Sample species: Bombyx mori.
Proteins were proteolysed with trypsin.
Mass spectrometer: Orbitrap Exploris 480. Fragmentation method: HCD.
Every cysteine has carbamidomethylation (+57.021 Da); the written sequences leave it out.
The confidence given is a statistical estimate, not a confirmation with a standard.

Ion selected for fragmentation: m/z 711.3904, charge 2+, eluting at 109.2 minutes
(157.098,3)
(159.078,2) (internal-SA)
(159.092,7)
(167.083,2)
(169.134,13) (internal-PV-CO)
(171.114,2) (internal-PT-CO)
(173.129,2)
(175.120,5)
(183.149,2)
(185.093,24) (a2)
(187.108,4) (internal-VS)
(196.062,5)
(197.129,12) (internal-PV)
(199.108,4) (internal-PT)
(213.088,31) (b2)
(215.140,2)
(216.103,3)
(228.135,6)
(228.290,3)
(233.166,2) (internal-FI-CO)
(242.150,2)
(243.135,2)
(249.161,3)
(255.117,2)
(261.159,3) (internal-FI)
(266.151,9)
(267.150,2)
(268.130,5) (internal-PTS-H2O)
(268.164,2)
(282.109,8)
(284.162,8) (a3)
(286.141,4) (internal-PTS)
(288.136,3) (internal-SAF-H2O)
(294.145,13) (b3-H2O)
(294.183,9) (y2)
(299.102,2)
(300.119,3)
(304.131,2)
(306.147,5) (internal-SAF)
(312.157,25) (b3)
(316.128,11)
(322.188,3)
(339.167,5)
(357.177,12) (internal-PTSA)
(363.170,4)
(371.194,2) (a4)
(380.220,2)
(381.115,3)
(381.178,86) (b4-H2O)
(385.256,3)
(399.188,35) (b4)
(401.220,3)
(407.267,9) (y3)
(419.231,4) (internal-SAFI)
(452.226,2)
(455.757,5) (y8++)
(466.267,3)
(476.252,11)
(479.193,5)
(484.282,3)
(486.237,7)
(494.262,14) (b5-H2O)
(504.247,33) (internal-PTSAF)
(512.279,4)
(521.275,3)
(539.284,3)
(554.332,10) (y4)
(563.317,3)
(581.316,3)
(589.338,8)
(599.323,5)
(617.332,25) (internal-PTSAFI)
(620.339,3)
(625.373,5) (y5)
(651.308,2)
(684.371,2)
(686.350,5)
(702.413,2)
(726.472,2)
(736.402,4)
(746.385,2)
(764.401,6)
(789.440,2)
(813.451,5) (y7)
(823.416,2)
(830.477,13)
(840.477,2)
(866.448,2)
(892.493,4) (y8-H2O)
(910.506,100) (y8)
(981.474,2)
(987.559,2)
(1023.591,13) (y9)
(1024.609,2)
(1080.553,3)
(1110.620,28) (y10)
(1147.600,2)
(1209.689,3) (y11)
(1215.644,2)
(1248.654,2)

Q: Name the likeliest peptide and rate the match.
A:
* DPVSIPTSAFIFK (99%)
Probable co-eluting peptide: WEYIPLGPFTAK/2 at m/z 711.38, with b2 316.128; y4 466.267; b3 479.193; y5 563.317; y6 620.339; y8 830.477